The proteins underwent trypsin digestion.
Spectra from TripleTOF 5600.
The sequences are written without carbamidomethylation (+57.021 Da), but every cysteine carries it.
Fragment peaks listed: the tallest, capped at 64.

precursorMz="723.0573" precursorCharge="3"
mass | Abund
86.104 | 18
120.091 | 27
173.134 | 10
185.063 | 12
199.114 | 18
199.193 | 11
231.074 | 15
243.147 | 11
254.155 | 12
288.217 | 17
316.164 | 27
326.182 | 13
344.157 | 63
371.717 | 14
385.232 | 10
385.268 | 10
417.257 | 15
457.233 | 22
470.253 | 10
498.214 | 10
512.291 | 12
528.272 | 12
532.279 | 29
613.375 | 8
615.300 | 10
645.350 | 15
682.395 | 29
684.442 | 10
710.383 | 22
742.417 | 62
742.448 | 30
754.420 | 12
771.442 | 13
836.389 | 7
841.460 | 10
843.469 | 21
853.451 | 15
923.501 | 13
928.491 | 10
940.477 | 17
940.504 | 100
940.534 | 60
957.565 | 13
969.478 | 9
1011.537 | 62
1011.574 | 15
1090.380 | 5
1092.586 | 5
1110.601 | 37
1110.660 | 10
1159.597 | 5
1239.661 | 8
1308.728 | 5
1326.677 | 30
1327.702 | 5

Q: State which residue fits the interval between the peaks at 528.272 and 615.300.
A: The separation is 87.028, consistent with serine (S) at residue mass 87.032.

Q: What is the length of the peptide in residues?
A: Length: 20 residues.

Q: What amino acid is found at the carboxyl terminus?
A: Arginine [R].

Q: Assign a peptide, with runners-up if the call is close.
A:
1) DDLIASILSEVAPTPLDELR (0.99)

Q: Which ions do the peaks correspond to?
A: 532.279 y4, 645.350 y5 +L, 742.417 y6 +P, 843.469 y7 +T, 940.504 y8 +P, 1011.537 y9 +A, 1110.601 y10 +V, 1239.661 y11 +E, 1326.677 y12 +S, 457.233 b4, 528.272 b5 +A, 615.300 b6 +S, 841.460 b8 +IL, 928.491 b9 +S, 923.501 y8-17, 1092.586 y10-18, 710.383 b7-18

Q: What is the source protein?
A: 1-phosphatidylinositol 4,5-bisphosphate phosphodiesterase beta-3 (PLCB3, Q01970), residues 939 to 958.

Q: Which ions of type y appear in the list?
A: y4, y5, y6, y7, y8, y9, y10, y11 and y12.

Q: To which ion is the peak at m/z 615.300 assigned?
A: m/z 615.300 is b6: the first 6 residues (DDLIAS), charge 1+.